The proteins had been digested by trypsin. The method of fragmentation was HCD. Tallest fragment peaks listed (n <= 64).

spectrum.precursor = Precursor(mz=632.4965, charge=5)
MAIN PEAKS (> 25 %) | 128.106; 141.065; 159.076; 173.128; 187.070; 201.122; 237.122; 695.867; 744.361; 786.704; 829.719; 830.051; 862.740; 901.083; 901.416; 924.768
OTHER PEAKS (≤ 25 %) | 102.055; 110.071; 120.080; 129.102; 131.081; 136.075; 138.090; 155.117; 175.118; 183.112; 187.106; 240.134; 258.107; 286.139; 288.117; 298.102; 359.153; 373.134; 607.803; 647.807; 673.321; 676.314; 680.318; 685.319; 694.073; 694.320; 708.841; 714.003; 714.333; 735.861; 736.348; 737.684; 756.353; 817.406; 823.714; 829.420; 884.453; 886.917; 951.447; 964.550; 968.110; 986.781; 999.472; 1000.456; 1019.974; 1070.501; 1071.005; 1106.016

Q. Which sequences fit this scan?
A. VTGEADVEFATHEDAVAAMSKDKANMQHR
Match probability: 98%

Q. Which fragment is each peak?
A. 175.118 = y1, 286.139 = y4^2+, 685.319 = y5, 756.353 = y6, 884.453 = y7, 999.472 = y8, 607.803 = y10^2+, 673.321 = y11^2+, 708.841 = y12^2+, 744.361 = y13^2+, 829.420 = y15^2+, 886.917 = y16^2+, 951.447 = y17^2+, 1019.974 = y18^2+, 680.318 = y18^3+, 1070.501 = y19^2+, 714.003 = y19^3+, 1106.016 = y20^2+, 737.684 = y20^3+, 786.704 = y21^3+, 829.719 = y22^3+, 862.740 = y23^3+, 901.083 = y24^3+, 924.768 = y25^3+, 986.781 = y27^3+, 201.122 = b2, 183.112 = b2-H2O, 240.134 = b3-H2O, 173.128 = a2, 131.081 = int TG-CO, 141.065 = int TG-H2O, 159.076 = int TG, 187.070 = int GE, 258.107 = int GEA, 288.117 = int TGE, 359.153 = int TGEA, 373.134 = int GEAD, 102.055 = E immonium, 110.071 = H immonium, 120.080 = F immonium, 714.333 = y19^3+ iso1, 830.051 = y22^3+ iso1, 901.416 = y24^3+ iso1, 1071.005 = y19^2+ iso1

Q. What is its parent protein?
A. Heterogeneous nuclear ribonucleoprotein H (HNRNPH1, P31943), residues 327 to 355.

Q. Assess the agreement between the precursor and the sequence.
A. The computed m/z is 632.4984; the error is therefore -3.0 ppm.